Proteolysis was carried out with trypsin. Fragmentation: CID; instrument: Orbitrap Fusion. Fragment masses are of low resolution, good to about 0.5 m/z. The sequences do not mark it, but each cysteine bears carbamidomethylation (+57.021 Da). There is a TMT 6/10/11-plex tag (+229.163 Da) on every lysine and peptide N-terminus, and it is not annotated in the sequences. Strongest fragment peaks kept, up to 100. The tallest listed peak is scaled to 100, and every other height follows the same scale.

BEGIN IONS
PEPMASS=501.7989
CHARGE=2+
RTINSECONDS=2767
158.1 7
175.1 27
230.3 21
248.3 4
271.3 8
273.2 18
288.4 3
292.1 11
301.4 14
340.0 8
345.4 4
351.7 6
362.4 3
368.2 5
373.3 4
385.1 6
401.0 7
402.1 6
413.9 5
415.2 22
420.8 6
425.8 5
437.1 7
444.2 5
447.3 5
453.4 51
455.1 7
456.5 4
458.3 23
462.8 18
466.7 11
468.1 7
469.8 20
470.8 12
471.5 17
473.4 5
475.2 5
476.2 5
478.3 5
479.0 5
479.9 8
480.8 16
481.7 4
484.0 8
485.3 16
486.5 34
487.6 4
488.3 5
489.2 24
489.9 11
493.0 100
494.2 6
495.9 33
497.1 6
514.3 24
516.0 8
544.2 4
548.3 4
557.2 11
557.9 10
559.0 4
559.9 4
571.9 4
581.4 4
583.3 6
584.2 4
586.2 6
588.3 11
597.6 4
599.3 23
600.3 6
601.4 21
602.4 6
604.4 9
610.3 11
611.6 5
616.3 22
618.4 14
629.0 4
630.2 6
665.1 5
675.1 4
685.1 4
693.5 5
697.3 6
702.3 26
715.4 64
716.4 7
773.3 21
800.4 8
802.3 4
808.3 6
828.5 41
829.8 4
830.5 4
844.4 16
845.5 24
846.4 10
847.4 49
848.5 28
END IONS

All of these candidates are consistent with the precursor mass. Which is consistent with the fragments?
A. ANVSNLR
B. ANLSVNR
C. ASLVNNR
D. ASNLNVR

A, which is ANVSNLR.

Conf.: 99%
Assignments:
prec-H2O++ 493.0
b5 715.4
b6 828.5
y1 175.1
y6 702.3
b3 514.3
y4 489.2
b2 415.2
b4 601.4
a1 273.2
y5 588.3
a6 800.4
y1-NH3 158.1
b5 M+1 716.4
b5-H2O 697.3
b4-H2O 583.3
b4 M+1 602.4